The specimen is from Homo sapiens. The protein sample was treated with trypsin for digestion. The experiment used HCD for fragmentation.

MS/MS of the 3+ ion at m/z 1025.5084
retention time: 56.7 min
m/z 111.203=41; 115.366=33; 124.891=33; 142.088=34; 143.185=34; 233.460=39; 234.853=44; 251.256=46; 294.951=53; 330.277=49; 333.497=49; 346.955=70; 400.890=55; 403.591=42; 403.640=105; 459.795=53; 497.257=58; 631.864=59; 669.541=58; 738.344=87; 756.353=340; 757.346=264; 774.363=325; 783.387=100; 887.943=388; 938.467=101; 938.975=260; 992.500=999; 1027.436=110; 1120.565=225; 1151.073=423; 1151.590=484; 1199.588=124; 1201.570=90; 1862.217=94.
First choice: SNTPTSSVPSAAVTPLN(deam)ESLQPLGDYGVGSK [tentative]
Matched peaks: 992.500: y10, 1120.565: y11, 887.943: y17++, 938.467: y18++, 1151.073: y23++, 774.363: b8, 1199.588: b13, 756.353: b8-H2O